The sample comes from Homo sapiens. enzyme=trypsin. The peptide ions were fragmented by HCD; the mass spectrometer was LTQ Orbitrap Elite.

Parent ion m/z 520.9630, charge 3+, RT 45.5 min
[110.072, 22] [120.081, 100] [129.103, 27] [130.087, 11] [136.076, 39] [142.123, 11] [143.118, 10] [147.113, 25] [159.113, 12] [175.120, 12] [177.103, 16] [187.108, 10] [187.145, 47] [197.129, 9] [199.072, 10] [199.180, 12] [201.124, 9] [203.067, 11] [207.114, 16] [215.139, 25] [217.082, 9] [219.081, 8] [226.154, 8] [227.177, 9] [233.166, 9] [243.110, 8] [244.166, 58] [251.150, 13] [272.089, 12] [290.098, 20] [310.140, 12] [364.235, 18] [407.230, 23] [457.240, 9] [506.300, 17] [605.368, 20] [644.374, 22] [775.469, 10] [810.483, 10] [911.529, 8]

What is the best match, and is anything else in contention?
TLQNISEGLVVYPK
Certainty: very strong, 99%

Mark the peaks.
- 147.113: y1
- 244.166: y2
- 407.230: y3
- 506.300: y4
- 605.368: y5
- 775.469: y7
- 215.139: b2
- 457.240: b4
- 129.103: y1-H2O
- 130.087: y1-NH3
- 226.154: y2-H2O
- 197.129: b2-H2O
- 187.145: a2
- 136.076: imm(Y)

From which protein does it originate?
Adenylosuccinate lyase (ADSL, P30566), residues 354 to 367.